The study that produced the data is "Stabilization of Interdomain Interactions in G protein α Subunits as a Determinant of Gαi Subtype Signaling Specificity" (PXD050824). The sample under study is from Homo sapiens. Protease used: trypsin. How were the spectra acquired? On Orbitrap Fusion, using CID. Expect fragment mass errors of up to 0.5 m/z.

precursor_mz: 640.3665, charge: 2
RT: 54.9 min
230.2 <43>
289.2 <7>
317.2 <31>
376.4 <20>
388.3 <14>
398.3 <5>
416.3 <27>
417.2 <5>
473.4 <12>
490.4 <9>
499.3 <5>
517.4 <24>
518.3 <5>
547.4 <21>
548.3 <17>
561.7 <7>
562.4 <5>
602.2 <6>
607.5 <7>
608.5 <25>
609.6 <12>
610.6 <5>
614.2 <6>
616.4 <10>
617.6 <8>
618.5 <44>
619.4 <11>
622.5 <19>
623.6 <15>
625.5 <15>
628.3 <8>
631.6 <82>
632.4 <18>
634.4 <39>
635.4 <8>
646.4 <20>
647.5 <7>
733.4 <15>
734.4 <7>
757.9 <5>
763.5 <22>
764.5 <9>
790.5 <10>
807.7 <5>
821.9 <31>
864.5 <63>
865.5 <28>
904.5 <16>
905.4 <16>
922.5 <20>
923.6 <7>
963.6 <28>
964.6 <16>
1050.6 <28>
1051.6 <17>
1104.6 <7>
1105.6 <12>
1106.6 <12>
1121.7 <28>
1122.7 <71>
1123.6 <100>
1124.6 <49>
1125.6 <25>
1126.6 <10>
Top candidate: [TMT6plex]-SVTESGNK[TMT6plex] (very high, 99%)
Explained intensity: 45% | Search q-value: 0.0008 | Precursor neutral mass: 1278.718 Da
Peak assignments:
230.2 <43> none
289.2 <7> a1
317.2 <31> b1
376.4 <20> y1
388.3 <14> a2
398.3 <5> b2-H2O
416.3 <27> b2
417.2 <5> b2 isotope
473.4 <12> y2-NH3 or y7-H2O^2+
490.4 <9> y2
499.3 <5> b3-H2O
517.4 <24> b3
518.3 <5> b3 isotope
547.4 <21> y3
548.3 <17> none
561.7 <7> none
562.4 <5> none
602.2 <6> none
607.5 <7> none
608.5 <25> none
609.6 <12> none
610.6 <5> none
614.2 <6> none
616.4 <10> y4-H2O
617.6 <8> none
618.5 <44> none
619.4 <11> none
622.5 <19> none
623.6 <15> none
625.5 <15> none
628.3 <8> b4-H2O
631.6 <82> parent-H2O^2+
632.4 <18> none
634.4 <39> y4
635.4 <8> y4 isotope
646.4 <20> b4
647.5 <7> b4 isotope
733.4 <15> b5
734.4 <7> b5 isotope
757.9 <5> none
763.5 <22> y5
764.5 <9> y5 isotope
790.5 <10> b6
807.7 <5> none
821.9 <31> none
864.5 <63> y6
865.5 <28> y6 isotope
904.5 <16> b7
905.4 <16> none
922.5 <20> none
923.6 <7> none
963.6 <28> y7
964.6 <16> y7 isotope
1050.6 <28> none
1051.6 <17> none
1104.6 <7> none
1105.6 <12> none
1106.6 <12> none
1121.7 <28> none
1122.7 <71> none
1123.6 <100> none
1124.6 <49> none
1125.6 <25> none
1126.6 <10> none